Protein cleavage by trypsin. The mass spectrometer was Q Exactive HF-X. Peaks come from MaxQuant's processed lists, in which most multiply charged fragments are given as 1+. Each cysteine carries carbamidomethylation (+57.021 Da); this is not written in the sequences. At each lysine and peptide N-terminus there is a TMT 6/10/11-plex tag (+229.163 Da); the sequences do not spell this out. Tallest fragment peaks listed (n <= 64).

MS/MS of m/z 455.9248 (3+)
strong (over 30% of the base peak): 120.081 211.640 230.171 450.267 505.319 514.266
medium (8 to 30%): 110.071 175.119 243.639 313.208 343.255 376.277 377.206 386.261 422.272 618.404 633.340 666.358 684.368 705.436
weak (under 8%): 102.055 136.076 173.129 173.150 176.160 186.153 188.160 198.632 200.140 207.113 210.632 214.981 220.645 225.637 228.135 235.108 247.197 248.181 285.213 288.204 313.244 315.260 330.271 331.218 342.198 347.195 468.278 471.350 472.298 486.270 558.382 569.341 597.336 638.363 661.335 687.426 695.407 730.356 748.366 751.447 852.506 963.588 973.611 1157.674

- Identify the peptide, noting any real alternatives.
  M[Oxidation]HFSLKE (firm)

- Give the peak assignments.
  m/z 505.319: y2
m/z 618.404: y3
m/z 705.436: y4
m/z 852.506: y5
m/z 377.206: b1
m/z 514.266: b2
m/z 661.335: b3
m/z 748.366: b4
m/z 687.426: y4-H2O
m/z 450.267: b2-CH4SO
m/z 597.336: b3-CH4SO
m/z 684.368: b4-CH4SO
m/z 730.356: b4-H2O
m/z 486.270: a2
m/z 633.340: a3
m/z 207.113: int. FS-CO
m/z 235.108: int. FS
m/z 471.350: int. LK
m/z 558.382: int. SLK
m/z 102.055: imm. E
m/z 110.071: imm. H
m/z 120.081: imm. F
m/z 230.171: tag ion

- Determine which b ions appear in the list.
  b1, b2, b3 and b4.

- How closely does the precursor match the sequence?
  From the calculated m/z, 455.9249, an error of -0.2 ppm follows.

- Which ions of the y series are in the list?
  y2, y3, y4 and y5.

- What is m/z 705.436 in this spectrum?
  m/z 705.436, ion y4, the last 4 residues (SLKE), charge 1+.